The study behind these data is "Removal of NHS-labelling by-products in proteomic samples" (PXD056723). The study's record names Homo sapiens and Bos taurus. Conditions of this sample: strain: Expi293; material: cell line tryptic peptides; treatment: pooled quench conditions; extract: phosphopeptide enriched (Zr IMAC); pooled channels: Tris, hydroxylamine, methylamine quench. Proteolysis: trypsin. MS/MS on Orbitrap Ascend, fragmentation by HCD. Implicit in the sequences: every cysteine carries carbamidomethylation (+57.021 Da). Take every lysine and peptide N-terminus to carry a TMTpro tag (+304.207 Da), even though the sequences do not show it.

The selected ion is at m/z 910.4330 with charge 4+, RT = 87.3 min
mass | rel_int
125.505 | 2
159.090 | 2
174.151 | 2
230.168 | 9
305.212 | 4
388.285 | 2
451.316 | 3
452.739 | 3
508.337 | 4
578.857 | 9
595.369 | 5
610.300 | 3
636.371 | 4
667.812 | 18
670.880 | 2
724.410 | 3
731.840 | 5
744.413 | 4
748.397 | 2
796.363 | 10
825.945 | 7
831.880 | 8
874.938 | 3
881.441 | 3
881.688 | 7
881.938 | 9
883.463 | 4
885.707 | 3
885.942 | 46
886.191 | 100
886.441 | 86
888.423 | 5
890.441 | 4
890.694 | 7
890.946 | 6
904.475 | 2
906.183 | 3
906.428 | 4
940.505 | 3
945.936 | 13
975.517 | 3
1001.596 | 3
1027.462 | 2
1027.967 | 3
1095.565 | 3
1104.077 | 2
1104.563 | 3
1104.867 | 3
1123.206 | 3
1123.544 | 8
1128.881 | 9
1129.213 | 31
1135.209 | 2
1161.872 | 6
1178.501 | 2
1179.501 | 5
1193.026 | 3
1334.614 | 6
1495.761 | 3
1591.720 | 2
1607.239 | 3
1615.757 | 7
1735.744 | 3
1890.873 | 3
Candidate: GRAEGEWEDQEALDYFS(+79.97)DKESGK (confidence 0.99)
Modifications: phosphorylation on S17; Molecular formula: C137[13C]21H240N33[15N]6O56P; Calculated monoisotopic mass: 3637.7395 Da; Precursor error: -10.1 ppm; Matched intensity: 72%; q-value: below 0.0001; Source protein: Bcl-2-associated transcription factor 1 (BCLAF1, Q9NYF8); Order not shown by the fragments: G1-E6, W7-E8, F16-S17
Assigned peaks:
| m/z | ion |
|---|---|
| 159.090 | imm(W) |
| 305.212 | intact tag |
| 451.316 | y1 |
| 452.739 | b6++ |
| 508.337 | y2 |
| 578.857 | y5++ |
| 595.369 | y3 |
| 610.300 | b8++ |
| 636.371 | y6++ |
| 667.812 | b9++ |
| 670.880 | y7-H3PO4++ |
| 724.410 | y4 |
| 731.840 | b10++ |
| 744.413 | y8-H3PO4++ |
| 796.363 | b11++ |
| 825.945 | y9-H3PO4++ |
| 831.880 | b12++ |
| 874.938 | y9++ |
| 883.463 | y10-H3PO4++ |
| 885.942 | parent-H3PO4++++ |
| 886.191 | parent-H3PO4++++ M+1 |
| 886.441 | parent-H3PO4++++ M+2 |
| 888.423 | b13++ |
| 904.475 | b6 |
| 906.183 | parent-NH3++++ |
| 906.428 | parent-NH3++++ M+1 |
| 945.936 | b14++ |
| 975.517 | y12-H3PO4++ |
| 1027.462 | b15++ |
| 1027.967 | b15++ M+1 |
| 1104.077 | y14-H3PO4++ |
| 1193.026 | b18-H3PO4++ |
| 1334.614 | b9 |
| 1591.720 | b11 |
| 1890.873 | b14 |